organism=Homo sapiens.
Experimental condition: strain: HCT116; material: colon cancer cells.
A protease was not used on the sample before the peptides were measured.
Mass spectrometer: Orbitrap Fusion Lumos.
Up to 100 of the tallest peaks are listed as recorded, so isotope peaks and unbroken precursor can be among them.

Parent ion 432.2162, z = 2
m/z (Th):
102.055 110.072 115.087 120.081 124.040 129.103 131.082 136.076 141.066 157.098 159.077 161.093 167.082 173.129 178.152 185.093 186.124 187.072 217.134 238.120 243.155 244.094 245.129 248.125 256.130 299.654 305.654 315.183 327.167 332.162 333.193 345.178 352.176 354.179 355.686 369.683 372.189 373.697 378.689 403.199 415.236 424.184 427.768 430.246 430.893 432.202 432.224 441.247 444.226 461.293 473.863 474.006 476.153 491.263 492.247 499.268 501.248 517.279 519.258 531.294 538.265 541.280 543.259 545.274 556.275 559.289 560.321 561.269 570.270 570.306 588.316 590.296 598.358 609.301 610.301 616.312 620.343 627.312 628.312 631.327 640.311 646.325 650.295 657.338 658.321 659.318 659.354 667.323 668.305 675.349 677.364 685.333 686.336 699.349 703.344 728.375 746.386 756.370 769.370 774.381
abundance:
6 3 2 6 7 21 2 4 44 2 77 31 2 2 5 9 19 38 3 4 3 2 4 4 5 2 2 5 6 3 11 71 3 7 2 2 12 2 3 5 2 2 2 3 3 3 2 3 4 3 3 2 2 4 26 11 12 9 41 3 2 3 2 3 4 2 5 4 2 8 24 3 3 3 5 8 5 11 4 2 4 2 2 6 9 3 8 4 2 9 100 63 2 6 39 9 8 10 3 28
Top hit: GEGKFPSAA [0.99]
Modified residues: none; Elemental formula: C38H58N10O13; Calculated mass: 862.4185 Da; Intensity explained: 73%; Protein: Mdm2-binding protein (MTBP, Q96DY7); Position in protein: 11-19; Organism: Homo sapiens; Precursor neutral mass: 862.418 Da
Annotation:
102.06 → immonium E
120.08 → immonium F
157.10 → internal PS-CO
159.08 → a2
161.09 → y2
167.08 → internal PS-H2O
185.09 → internal PS
186.12 → internal GK
187.07 → b2
217.13 → internal FP-CO
238.12 → internal PSA-H2O
244.09 → b3
245.13 → internal FP
248.13 → y3
256.13 → internal PSA
299.65 → b6-H2O++
327.17 → y4-H2O
332.16 → internal FPS
333.19 → internal GKF
345.18 → y4
352.18 → b7++
354.18 → b4-H2O
372.19 → b4
378.69 → b8-H2O++
403.20 → internal FPSA
430.25 → internal GKFP
491.26 → a5
492.25 → y5
501.25 → b5-H2O
519.26 → b5
588.32 → a6
616.31 → b6
620.34 → y6
659.35 → y7-H2O
675.35 → a7
677.36 → y7
685.33 → b7-H2O
686.34 → b7-H2O isotope
703.34 → b7
746.39 → a8
756.37 → b8-H2O
774.38 → b8